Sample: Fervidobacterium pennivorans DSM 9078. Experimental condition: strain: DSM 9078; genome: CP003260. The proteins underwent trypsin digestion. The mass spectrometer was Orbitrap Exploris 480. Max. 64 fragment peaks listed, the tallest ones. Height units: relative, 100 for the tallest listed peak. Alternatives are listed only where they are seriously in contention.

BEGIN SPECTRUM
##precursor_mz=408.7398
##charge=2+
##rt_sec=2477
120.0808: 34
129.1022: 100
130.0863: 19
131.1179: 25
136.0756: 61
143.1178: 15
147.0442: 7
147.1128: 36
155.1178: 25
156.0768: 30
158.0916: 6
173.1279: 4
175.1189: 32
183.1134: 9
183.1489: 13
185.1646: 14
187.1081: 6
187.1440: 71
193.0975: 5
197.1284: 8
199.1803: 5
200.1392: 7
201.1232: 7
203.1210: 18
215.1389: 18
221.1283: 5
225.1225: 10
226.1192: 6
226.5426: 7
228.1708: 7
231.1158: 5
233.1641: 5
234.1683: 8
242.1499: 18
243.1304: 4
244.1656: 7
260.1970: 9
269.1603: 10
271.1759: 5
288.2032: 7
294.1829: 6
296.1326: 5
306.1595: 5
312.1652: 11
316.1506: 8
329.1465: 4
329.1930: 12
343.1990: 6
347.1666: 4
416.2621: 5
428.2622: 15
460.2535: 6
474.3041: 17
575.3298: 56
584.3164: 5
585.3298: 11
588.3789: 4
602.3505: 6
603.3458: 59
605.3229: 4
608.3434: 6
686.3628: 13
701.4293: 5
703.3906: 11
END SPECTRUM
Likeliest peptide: LQFVGPR
Posterior probability: 0.98
PTMs: none
Chemical formula: C38H61N11O9
Calculated mass: 815.4654 Da
Mass error: -0.4 ppm
Backbone bonds with an ion: 5 of 6
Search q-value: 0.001
Source protein: NADPH-dependent glutamate synthase beta chain-like oxidoreductase (Ferpe_2010, H9UEW4)
Position in protein: 570-576
Protein's organism: Fervidobacterium pennivorans
Residues the ladder does not order: G5-P6
Fragment assignments:
120.0808 → F immonium
158.0916 → y1-NH3+
175.1189 → y1+
225.1225 → b2-NH3+
242.1499 → b2+
312.1652 → y3-NH3+
329.1930 → y3+
428.2622 → y4+
575.3298 → y5+
686.3628 → y6-NH3+
703.3906 → y6+